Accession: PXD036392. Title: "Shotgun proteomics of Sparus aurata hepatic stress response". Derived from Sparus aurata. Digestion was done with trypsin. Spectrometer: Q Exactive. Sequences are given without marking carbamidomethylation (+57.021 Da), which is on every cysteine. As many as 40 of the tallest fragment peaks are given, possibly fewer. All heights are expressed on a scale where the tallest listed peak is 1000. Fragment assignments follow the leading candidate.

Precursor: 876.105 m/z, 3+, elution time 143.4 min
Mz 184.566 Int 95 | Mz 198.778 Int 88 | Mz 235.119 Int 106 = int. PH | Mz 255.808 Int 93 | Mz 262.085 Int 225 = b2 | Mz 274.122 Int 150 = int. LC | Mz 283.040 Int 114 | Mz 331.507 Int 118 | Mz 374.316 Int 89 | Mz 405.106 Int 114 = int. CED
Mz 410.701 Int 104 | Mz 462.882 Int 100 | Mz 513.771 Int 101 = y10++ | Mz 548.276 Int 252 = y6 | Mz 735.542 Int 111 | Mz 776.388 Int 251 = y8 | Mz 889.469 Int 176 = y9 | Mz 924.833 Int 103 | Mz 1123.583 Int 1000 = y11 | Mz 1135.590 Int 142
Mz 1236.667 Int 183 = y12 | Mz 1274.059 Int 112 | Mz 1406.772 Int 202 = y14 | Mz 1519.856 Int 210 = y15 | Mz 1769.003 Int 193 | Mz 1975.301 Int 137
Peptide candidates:
- TCEDSQLCIIAVLPHILDTGASGR [0.90]
Modified residues: only the fixed ones
Molecular formula: C110H184N32O38S2
Monoisotopic mass: 2625.2891 Da
Backbone bonds with an ion: 9 of 23
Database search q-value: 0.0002
From protein: Protein disulfide-isomerase A6 (PDIA6, A0A671WDS1)
Protein positions: 295-318
Measured neutral mass: 2625.293 Da
Order not fixed by the main ion series: T1-C2, E3-I9, A11-V12, L17-D18, T19-R24